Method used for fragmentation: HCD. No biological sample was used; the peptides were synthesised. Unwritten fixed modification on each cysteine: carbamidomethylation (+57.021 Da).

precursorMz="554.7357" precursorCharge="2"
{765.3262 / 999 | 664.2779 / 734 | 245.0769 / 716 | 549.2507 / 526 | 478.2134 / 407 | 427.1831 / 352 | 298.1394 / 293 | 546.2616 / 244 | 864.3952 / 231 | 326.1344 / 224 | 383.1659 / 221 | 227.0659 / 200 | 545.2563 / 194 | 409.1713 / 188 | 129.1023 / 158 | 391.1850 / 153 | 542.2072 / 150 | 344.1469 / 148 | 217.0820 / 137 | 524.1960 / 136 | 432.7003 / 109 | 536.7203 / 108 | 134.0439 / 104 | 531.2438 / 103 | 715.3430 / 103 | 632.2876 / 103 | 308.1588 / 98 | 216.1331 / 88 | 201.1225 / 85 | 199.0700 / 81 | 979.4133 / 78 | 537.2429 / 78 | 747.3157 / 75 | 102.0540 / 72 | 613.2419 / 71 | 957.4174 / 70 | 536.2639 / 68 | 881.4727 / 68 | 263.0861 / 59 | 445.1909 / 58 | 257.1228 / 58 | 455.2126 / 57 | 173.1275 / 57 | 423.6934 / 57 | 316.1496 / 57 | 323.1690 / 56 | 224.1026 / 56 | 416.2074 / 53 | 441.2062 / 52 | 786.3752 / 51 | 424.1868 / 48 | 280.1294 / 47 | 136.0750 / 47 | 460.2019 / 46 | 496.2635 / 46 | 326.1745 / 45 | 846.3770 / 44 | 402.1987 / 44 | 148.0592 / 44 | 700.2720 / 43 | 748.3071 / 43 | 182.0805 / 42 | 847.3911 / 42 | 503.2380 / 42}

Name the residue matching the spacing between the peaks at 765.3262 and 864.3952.
gap=99.0690; residue=valine (V); residue mass=99.0684

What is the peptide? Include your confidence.
* EDVTDASKED [almost certain, 99%]

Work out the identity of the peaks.
a1: 102.0540
y1: 134.0439
internal VT-CO: 173.1275
internal VT: 201.1225
internal SK: 216.1331
a2: 217.0820
b2-H2O: 227.0659
b2: 245.0769
y2: 263.0861
a3: 316.1496
b3-H2O: 326.1344
b3: 344.1469
y7^2: 383.1659
y3: 391.1850
internal DASK: 402.1987
b8^2: 423.6934
y8-NH3^2: 424.1868
b4-H2O: 427.1831
y8^2: 432.7003
b4: 445.1909
y4-H2O: 460.2019
y4: 478.2134
y5-H2O: 531.2438
b5-H2O: 542.2072
y5: 549.2507
b6-H2O: 613.2419
y6: 664.2779
b7-H2O: 700.2720
y7-H2O: 747.3157
y7-NH3: 748.3071
y7: 765.3262
b8: 846.3770
y8: 864.3952
b9-H2O: 957.4174
y9: 979.4133

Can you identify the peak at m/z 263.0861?
m/z 263.0861 is identified as y2, representing the last 2 residues (ED), charge 1+.

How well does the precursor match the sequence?
Error in ppm: +0.1 (calculated m/z 554.7357).

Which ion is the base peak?
The peak at m/z 765.3262 is the ion y7, which here means the last 7 residues (TDASKED), charge 1+.